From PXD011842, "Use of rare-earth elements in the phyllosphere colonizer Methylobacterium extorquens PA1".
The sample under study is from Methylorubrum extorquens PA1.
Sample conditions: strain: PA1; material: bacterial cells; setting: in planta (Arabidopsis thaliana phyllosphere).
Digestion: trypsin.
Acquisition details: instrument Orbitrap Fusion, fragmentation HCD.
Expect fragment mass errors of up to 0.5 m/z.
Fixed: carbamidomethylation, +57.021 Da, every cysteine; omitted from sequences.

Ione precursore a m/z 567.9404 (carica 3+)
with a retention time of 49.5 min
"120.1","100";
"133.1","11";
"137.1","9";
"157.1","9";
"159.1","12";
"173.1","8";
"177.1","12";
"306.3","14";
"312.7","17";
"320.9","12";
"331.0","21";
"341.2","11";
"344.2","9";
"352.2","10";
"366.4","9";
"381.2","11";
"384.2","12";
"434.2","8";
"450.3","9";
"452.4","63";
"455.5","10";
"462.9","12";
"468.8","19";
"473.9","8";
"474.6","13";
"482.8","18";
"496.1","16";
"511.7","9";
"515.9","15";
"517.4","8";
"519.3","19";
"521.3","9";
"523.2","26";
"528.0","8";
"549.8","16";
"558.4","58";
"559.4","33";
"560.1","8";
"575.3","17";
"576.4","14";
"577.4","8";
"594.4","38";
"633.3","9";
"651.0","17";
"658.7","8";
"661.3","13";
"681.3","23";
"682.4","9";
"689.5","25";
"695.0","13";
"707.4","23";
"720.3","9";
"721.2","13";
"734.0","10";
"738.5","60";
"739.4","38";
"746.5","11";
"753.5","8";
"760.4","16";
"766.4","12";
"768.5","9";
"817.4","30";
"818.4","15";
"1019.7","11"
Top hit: M[Oxidation]AHYGLAGFGSAAAYAK [confident, 98%]
Mods: oxidation on M1; Calculated monoisotopic mass: 1700.7981 Da; Share of listed intensity explained: 47%; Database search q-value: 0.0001; Measured neutral mass: 1700.799 Da; Order not fixed by the main ion series: M1-Y4, G5-L6, Y15-K17
Marked peaks:
* 120.1 = imm F
* 452.4 = y4
* 738.5 = y8
* 558.4 = b5-H2O
* 594.4 = y6
* 817.4 = b8
* 523.2 = y5
* 689.5 = b6
* 681.3 = y7
* 519.3 = b4
* 482.8 = b9²⁺
* 760.4 = b7
* 818.4 = b8 iso1
* 661.3 = b14²⁺ or a6
* 381.2 = y3
* 682.4 = y7 iso1
* 511.7 = b10²⁺